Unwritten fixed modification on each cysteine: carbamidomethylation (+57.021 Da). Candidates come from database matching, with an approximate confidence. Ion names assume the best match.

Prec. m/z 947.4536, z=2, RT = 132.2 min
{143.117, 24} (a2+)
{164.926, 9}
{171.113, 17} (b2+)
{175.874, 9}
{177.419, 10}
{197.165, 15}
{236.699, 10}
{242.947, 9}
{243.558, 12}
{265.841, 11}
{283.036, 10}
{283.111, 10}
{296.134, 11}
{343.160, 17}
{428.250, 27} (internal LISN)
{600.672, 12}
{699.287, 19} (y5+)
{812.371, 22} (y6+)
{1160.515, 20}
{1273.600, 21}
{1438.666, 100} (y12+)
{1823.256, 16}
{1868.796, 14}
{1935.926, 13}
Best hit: GIEGVPSVDDLISNYCR (90%)
Mods: only the fixed ones | Formula: C80H128N22O29S | Monoisotopic mass: 1892.8938 Da | Mass error: -0.6 ppm | Intensity explained: 47% | Observed mass: 1892.893 Da

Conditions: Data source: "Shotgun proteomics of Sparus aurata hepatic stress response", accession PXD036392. Sampled organism(s): Sparus aurata. Conditions of this sample: material: liver; trial: net handling; time: 45 days. The sample was digested using trypsin. The instrument used was Q Exactive.